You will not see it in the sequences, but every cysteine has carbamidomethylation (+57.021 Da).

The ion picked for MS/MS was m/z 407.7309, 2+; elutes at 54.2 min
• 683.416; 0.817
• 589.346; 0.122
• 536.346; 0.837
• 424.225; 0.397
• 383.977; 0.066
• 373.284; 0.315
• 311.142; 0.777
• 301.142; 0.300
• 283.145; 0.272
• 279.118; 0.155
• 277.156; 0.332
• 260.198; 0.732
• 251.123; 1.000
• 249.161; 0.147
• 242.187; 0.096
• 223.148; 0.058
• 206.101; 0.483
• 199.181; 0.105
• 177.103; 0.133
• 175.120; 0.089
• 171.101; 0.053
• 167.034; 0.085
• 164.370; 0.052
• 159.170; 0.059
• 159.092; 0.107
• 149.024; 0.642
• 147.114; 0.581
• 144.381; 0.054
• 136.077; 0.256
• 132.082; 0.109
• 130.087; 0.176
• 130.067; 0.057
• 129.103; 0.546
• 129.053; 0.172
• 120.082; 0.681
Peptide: MFYLLK - possible, 50%; else MFYILK - possible, 50%
These differ only by I and L, which have the same mass.
Interpreted peaks under the best match:
- y1, 147.114
- y2, 260.198
- y3, 373.284
- y4, 536.346
- y5, 683.416
- b2, 279.118
- y1-H2O, 129.103
- y1-NH3, 130.087
- y2-H2O, 242.187
- a2, 251.123
- int YL-CO, 249.161
- int YL, 277.156
- int FY-CO, 283.145
- int FY, 311.142
- int FYL, 424.225
- imm F, 120.082
- imm Y, 136.077

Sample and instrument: The sample was sourced from Homo sapiens. These are HCD spectra.